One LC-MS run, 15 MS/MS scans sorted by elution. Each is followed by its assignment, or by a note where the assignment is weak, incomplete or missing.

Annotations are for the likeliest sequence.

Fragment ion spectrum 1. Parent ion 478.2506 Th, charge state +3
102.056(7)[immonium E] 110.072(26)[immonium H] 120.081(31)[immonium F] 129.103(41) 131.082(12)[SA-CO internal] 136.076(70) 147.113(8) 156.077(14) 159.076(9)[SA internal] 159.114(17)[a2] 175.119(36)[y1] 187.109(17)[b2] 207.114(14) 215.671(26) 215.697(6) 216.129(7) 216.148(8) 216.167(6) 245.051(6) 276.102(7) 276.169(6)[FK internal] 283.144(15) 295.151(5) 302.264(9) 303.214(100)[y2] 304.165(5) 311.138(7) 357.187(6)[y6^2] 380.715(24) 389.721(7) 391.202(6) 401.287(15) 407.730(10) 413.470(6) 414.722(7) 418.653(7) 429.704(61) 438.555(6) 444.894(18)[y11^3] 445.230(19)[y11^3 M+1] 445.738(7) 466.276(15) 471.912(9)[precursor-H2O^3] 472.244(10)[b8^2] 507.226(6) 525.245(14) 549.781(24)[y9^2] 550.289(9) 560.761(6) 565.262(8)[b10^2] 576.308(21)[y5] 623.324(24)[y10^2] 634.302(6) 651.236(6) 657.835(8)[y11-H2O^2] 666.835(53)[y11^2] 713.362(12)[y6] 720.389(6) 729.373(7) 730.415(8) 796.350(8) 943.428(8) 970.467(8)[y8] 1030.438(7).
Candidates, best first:
  VSFKQEHSADKR at M+1 (0.99)

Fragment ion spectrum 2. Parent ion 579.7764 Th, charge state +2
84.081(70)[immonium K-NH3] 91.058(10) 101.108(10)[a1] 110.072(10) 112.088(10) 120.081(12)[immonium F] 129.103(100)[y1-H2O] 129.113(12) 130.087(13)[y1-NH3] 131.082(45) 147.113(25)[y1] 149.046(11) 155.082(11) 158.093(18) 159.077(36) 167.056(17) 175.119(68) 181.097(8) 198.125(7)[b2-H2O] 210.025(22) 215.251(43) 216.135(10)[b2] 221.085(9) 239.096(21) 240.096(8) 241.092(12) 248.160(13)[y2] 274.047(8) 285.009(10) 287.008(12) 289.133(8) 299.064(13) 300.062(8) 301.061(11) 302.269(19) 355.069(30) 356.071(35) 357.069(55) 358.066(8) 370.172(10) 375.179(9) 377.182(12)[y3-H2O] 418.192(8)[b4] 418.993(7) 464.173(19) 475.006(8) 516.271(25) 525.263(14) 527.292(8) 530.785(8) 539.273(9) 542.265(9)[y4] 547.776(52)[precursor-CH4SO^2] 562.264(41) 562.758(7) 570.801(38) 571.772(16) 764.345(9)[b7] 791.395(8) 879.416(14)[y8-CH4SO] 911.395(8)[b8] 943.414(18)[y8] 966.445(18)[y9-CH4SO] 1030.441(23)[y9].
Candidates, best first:
  KSSDQAFM(+15.99)TK (0.90)

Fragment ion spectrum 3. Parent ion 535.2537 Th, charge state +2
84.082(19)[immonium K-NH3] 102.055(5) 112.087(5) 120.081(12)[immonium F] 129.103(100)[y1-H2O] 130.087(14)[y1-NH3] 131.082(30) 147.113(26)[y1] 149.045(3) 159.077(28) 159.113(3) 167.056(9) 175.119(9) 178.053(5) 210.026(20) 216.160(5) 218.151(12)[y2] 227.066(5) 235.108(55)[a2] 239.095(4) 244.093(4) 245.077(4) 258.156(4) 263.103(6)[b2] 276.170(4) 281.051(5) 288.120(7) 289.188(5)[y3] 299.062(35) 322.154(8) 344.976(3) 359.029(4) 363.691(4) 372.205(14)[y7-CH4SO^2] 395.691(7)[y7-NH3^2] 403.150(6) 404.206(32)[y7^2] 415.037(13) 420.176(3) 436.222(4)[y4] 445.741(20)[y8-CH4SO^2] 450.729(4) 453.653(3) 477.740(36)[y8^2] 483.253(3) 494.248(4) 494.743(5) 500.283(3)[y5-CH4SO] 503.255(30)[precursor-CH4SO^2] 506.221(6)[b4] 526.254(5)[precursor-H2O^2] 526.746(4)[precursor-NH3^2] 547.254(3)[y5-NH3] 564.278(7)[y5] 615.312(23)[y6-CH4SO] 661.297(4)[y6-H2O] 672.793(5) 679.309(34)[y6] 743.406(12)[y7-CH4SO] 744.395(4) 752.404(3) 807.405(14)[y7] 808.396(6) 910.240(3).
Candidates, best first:
  DFKDQM(+15.99)AAK (0.99)

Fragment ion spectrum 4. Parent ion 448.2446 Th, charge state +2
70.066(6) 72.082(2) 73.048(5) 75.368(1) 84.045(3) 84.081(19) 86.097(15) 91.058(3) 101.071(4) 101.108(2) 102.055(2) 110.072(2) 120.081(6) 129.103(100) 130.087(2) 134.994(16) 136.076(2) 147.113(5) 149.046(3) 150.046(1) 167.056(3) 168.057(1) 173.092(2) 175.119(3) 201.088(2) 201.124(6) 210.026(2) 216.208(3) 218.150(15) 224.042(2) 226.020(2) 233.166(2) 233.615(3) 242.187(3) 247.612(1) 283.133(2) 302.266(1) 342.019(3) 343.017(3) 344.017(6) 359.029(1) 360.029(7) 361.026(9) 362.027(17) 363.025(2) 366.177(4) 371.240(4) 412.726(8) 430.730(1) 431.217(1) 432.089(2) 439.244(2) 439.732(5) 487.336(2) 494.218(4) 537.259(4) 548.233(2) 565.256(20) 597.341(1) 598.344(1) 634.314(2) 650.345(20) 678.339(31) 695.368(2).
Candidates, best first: none found

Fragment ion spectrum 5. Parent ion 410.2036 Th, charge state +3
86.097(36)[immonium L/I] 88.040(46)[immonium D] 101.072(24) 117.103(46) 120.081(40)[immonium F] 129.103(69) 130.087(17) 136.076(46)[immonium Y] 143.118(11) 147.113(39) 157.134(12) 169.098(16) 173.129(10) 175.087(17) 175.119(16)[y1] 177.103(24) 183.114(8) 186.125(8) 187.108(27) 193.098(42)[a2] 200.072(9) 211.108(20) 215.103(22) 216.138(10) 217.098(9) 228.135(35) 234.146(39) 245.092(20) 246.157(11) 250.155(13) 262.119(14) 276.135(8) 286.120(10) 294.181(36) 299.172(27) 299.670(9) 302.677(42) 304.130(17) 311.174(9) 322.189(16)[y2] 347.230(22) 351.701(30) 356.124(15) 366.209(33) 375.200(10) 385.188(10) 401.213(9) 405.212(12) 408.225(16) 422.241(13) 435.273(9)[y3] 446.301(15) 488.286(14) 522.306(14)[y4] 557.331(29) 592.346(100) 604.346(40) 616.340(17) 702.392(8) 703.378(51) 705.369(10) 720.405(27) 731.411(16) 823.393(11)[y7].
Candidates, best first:
  GYGKDDASLFR (0.80)
  another sequence or form (0.20)

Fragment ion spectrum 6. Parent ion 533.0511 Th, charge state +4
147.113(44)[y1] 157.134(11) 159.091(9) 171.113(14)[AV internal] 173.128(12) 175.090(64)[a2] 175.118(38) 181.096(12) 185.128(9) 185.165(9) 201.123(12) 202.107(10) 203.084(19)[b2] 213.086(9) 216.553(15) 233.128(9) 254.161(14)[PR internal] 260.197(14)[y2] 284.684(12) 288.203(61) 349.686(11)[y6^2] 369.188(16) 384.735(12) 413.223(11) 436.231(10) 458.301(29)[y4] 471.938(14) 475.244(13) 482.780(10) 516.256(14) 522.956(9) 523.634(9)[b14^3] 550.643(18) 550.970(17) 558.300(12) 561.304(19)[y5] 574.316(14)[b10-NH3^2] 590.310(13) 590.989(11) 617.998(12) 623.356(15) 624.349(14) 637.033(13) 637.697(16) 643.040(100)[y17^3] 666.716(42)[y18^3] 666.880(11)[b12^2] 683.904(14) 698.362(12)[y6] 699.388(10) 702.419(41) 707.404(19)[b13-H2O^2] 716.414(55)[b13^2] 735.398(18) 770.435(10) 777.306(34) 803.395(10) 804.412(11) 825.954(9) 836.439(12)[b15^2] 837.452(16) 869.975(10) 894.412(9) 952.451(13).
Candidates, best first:
  MAPRPTQLLRPAVHCPTIK (0.99)

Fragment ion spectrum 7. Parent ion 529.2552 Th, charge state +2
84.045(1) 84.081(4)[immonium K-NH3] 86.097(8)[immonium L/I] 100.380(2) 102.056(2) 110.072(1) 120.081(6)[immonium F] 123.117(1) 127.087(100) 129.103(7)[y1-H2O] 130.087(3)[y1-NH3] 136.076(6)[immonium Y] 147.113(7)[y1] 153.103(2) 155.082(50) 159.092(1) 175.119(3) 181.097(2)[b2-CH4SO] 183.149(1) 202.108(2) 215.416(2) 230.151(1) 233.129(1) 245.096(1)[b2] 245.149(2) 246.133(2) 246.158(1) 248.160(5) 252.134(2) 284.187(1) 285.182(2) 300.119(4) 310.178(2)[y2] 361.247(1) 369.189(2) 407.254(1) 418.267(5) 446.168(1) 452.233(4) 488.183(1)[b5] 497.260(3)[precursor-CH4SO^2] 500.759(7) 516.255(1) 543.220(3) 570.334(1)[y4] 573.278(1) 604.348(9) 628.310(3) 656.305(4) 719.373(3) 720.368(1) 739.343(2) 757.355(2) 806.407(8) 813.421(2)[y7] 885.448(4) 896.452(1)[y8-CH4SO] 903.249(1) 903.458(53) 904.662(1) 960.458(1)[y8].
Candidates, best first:
  PM(+15.99)GADLFYK (0.70)
  another sequence or form (0.30)

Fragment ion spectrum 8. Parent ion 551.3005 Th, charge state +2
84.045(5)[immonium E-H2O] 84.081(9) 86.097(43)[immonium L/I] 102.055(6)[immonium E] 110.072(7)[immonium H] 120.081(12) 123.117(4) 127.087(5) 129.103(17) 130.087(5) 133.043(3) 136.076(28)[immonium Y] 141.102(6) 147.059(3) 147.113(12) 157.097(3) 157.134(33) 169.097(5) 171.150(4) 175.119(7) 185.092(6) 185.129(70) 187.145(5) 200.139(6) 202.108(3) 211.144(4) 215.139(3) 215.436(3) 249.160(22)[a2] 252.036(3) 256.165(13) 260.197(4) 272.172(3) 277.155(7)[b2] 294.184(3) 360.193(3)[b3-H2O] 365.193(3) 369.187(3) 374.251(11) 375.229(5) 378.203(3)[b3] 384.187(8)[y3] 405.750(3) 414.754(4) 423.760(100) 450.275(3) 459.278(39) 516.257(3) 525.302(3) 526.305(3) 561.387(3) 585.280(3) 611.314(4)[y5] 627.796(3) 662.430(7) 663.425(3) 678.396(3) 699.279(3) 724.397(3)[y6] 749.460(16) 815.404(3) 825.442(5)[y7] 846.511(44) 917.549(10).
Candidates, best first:
  LYTLVQHVE (0.40)
  another sequence or form (0.60)

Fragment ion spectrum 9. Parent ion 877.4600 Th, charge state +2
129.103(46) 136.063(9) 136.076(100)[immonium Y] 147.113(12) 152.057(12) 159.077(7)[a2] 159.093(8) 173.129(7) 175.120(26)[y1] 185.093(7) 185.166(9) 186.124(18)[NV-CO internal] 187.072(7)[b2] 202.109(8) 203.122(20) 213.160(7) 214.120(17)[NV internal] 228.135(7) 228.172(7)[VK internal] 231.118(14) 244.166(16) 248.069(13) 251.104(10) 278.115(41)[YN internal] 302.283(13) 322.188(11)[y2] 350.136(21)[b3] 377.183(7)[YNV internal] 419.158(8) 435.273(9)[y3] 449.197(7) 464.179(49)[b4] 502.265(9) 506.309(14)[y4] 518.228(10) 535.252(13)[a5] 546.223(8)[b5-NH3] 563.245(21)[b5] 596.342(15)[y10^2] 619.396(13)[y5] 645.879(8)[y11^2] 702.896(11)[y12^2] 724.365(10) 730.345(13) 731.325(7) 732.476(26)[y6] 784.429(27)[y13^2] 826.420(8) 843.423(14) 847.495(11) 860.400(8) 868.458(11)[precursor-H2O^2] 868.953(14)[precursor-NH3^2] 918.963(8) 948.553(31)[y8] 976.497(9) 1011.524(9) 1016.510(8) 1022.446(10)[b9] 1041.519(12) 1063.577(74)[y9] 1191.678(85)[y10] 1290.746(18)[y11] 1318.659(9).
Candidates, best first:
  ADYNVKDTDILALFR (0.99)

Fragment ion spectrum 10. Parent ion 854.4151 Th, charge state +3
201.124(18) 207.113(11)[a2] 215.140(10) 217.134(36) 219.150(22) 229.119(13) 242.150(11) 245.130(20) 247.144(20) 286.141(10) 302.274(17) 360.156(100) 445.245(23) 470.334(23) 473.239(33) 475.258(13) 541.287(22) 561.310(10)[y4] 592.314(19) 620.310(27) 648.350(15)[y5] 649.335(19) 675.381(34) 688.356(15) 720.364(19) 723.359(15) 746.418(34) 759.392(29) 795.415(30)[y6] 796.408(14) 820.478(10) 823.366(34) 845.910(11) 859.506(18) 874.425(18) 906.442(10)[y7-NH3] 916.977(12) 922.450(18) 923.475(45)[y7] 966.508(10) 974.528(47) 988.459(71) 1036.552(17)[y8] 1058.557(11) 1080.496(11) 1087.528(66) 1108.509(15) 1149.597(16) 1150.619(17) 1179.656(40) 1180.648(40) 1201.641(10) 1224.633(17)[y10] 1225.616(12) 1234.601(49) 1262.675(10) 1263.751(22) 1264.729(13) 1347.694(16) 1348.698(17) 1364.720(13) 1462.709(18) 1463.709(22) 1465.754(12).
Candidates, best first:
  AYDSVEAASQSGGLSTIQFSSLWR at M+1 (0.90)

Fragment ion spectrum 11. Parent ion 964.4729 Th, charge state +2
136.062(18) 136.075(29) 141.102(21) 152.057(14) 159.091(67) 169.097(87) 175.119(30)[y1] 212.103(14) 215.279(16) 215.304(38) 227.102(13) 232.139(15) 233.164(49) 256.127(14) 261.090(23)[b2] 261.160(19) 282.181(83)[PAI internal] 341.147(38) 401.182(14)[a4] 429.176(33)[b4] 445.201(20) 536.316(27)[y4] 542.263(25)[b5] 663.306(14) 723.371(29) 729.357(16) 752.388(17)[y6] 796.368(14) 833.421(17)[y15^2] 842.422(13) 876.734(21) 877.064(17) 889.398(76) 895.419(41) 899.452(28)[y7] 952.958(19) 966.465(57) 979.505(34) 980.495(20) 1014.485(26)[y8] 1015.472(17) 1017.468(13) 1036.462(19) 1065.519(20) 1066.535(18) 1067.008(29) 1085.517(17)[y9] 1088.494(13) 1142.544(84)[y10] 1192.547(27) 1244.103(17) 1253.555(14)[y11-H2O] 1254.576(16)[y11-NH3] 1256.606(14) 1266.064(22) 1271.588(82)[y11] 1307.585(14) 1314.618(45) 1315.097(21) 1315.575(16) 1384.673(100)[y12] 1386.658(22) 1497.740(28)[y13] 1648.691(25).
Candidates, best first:
  MEPAIIEGADFTDTFLR at M+2 (0.99)

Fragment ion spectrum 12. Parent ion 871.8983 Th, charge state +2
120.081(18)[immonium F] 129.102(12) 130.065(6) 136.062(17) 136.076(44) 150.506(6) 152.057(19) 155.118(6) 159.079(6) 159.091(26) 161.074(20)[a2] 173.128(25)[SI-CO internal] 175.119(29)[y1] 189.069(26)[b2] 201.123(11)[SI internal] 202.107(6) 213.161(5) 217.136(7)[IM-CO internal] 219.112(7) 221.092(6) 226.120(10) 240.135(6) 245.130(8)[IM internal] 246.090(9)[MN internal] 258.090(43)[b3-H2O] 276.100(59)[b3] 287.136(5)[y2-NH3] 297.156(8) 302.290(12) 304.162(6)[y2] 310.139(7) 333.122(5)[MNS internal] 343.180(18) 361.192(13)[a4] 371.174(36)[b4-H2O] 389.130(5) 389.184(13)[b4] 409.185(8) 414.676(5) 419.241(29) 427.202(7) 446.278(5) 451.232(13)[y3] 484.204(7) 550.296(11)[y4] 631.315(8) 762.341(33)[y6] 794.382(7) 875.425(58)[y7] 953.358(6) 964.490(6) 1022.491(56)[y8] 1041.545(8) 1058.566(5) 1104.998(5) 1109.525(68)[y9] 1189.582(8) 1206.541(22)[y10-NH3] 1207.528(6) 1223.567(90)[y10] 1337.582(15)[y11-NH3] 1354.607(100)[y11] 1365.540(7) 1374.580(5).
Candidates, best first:
  GMSIMNSFIN(-17.03)DVFER (0.75)
  another sequence or form (0.25)

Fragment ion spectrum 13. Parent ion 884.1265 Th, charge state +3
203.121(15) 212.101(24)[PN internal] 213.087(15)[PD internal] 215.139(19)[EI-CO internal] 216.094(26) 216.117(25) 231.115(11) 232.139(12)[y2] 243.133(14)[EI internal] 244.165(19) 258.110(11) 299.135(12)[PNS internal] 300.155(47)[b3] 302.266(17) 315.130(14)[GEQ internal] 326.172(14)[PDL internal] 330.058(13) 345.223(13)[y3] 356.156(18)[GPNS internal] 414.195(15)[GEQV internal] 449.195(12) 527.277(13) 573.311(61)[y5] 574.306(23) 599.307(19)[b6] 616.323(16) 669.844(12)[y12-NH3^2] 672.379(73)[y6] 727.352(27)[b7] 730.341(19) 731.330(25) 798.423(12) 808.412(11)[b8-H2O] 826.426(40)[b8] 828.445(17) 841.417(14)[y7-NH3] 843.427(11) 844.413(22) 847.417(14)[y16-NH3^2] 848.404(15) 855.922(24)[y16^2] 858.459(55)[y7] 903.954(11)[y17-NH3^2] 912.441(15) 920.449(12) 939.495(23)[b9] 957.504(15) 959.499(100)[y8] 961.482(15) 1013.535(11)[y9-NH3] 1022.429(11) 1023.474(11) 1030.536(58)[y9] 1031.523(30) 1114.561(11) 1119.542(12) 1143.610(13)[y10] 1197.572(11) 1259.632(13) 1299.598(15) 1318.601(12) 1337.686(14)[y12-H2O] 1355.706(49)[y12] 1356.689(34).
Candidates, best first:
  AVEIGEQVLGPNSPDLATWVNNLGR at M+1 (0.99)

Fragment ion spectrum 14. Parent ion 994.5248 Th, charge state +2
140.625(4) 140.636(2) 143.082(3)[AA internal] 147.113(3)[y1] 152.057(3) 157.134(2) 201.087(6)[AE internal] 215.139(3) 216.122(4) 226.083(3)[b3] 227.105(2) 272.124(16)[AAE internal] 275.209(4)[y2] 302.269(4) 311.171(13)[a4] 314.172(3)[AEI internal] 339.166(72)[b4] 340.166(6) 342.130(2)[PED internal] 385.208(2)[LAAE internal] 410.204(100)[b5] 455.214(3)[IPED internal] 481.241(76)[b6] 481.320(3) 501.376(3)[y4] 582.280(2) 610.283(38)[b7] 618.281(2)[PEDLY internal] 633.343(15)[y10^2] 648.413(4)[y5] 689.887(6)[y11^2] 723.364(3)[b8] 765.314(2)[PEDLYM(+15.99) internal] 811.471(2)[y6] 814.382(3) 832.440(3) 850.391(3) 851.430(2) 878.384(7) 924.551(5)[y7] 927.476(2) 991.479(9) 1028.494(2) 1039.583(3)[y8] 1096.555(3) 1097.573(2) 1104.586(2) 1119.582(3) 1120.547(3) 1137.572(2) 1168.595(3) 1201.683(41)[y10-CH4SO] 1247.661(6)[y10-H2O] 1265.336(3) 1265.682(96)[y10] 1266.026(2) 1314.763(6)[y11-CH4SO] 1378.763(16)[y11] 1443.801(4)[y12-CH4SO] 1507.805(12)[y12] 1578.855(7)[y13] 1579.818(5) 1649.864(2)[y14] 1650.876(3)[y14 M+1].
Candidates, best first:
  AN(-17.03)GLAAEIPEDLYM(+15.99)LIKK (0.70)
  another sequence or form (0.30)

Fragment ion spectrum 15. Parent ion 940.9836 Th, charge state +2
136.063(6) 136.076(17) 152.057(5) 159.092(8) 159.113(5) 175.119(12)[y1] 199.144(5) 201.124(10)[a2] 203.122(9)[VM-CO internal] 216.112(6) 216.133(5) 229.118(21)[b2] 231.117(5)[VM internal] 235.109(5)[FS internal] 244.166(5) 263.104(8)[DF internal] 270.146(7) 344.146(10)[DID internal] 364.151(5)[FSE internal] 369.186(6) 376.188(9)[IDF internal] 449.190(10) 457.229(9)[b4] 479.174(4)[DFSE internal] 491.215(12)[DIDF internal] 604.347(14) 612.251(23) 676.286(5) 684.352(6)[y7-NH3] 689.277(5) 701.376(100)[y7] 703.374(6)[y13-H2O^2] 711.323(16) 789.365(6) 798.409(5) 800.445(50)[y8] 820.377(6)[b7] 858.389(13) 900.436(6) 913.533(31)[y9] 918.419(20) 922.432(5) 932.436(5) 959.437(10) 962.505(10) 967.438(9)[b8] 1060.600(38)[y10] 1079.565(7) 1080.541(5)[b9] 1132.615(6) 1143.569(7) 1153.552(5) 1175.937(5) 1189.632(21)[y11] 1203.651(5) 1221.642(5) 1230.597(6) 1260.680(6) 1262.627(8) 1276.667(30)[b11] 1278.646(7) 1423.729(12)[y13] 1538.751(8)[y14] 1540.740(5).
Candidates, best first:
  IDIDFSEFIVPGAAVMR at M+1 (0.99)

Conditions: The specimen is from Ectocarpus siliculosus. Sample conditions: strain: Ec32; material: histones from isolated nuclei; extract: acid-extracted histones, SDS-PAGE gel band, protease digest. Protein digestion was performed with trypsin. These are HCD spectra acquired on Q Exactive HF-X.